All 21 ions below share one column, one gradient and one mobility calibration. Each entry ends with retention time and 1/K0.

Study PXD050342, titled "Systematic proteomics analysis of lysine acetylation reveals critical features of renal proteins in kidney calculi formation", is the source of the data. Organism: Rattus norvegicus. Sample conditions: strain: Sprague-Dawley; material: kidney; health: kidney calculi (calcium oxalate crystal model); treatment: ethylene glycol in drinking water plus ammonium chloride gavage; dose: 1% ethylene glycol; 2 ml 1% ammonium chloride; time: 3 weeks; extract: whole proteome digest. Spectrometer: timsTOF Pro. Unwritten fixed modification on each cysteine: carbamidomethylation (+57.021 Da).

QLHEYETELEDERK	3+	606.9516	20.0	0.906
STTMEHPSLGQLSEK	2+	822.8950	28.6	1.104
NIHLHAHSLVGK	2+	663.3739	11.7	1.002
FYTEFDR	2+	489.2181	32.5	0.851
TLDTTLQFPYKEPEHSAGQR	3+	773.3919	42.3	1.015
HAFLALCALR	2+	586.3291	52.3	0.957
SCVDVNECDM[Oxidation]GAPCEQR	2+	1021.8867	16.6	1.145
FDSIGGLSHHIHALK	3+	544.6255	33.4	0.874
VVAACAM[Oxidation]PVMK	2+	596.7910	21.1	0.946
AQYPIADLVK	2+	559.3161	53.6	0.922
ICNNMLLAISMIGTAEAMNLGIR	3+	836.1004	88.1	1.130
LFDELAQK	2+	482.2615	36.6	0.834
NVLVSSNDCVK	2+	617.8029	19.9	0.946
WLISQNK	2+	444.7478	30.6	0.816
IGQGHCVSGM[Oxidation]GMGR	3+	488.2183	9.1	0.796
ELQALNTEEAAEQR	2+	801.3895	28.0	1.070
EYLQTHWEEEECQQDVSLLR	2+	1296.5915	56.8	1.345
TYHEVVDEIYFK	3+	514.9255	47.4	0.820
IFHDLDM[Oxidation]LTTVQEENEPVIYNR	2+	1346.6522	62.2	1.358
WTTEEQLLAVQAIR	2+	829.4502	68.8	1.092
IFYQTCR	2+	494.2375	20.3	0.864